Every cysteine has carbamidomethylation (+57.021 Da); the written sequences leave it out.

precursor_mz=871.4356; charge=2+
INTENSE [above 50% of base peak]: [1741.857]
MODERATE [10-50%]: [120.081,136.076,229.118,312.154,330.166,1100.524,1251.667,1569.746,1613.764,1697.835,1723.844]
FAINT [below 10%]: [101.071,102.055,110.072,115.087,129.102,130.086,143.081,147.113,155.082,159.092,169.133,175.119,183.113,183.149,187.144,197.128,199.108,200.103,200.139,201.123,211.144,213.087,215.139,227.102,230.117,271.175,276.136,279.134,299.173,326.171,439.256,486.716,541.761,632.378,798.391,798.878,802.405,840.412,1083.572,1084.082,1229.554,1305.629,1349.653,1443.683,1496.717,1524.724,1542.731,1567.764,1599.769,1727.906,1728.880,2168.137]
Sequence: AAGVTIEPFWPGLFAK plus a calcium ion in place of two protons (+37.947 Da), site not determined (prob. 40%)
Measured neutral mass: 1740.857 Da
Annotation: [(1741.857, "prec"), (120.081, "Imm-F"), (201.123, "y2-NH3"), (1496.717, "a14"), (632.378, "y6"), (129.102, "y1-H2O"), (1443.683, "y12"), (1524.724, "b14"), (200.103, "b3"), (271.175, "a4"), (147.113, "y1"), (159.092, "Imm-W"), (1599.769, "y14"), (143.081, "b2"), (115.087, "a2"), (200.139, "y2-H2O"), (1229.554, "y10"), (130.086, "y1-NH3"), (299.173, "b4")]

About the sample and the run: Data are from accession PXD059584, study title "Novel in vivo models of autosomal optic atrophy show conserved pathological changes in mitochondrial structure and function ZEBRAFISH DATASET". The sample is from Danio rerio. Sample conditions: material: larval heads. Protease: trypsin. Spectrometer: Q Exactive. Multiply charged fragments may be listed at their singly charged m/z, since the data were charge-deconvoluted.